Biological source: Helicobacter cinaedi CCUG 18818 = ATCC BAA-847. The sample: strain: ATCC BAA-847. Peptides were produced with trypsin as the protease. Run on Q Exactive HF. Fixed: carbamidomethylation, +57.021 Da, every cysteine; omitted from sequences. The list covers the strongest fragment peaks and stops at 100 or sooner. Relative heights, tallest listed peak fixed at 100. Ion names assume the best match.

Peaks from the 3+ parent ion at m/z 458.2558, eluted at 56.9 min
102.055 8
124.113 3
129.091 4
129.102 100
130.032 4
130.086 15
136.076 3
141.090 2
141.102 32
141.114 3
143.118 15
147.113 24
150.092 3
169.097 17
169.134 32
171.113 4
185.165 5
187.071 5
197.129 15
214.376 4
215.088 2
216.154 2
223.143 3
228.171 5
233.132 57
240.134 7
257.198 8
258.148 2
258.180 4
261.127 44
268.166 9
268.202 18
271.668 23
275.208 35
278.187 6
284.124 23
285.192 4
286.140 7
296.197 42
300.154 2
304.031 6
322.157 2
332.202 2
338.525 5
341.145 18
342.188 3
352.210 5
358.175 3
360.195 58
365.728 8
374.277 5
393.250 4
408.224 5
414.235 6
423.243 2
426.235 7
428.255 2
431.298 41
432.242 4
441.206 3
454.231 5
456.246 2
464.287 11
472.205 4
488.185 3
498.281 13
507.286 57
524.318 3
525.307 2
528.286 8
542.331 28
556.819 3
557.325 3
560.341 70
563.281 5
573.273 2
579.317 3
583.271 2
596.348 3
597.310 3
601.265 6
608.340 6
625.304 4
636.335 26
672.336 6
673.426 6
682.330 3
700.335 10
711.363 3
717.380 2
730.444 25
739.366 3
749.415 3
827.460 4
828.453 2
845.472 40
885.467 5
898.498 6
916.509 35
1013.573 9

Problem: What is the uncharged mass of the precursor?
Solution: Subtract 1.00728 from the m/z and multiply the result by 3: 1371.746 Da.

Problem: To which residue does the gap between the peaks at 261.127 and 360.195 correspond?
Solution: The gap comes to 99.068. The residue that fits is valine (V), residue mass 99.068.

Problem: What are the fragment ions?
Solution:
- y1, 147.113
- y2, 275.208
- y3, 374.277
- y4, 431.298
- y4++, 216.154
- y5, 560.341
- y6, 673.426
- y7, 730.444
- y7++, 365.728
- y8, 845.472
- y8++, 423.243
- y9, 916.509
- y10, 1013.573
- y10++, 507.286
- y10+++, 338.525
- y11++, 556.819
- b2, 261.127
- b3, 360.195
- b5, 528.286
- b7, 700.335
- y1-H2O, 129.102
- y1-NH3, 130.086
- y2-H2O, 257.198
- y2-NH3, 258.180
- y5-H2O, 542.331
- y5-H2O++, 271.668
- y8-H2O, 827.460
- y8-NH3, 828.453
- y8-H2O++, 414.235
- y9-H2O, 898.498
- y10-H2O++, 498.281
- b2-CH4SO, 197.129
- b3-CH4SO, 296.197
- b3-H2O, 342.188
- b4-CH4SO, 393.250
- b5-CH4SO, 464.287
- b6-CH4SO, 579.317
- b6-H2O, 625.304
- b7-CH4SO, 636.335
- b7-H2O, 682.330
- a2, 233.132
- a3, 332.202
- a7, 672.336
- internal PA-CO, 141.102
- internal GI-CO, 143.118
- internal PA, 169.097
- internal GI, 171.113
- internal AD, 187.071
- internal VK, 228.171
- internal VPA, 268.166
- internal PAD, 284.124
- internal GVK, 285.192
- internal DGI, 286.140
- internal GIE, 300.154
- internal PADG, 341.145
- internal PADGI, 454.231
- internal PADGIE, 583.271
- E immonium, 102.055
- y11++ isotope, 557.325

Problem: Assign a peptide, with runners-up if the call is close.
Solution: M(ox)LVPADGIEGVKK - 99%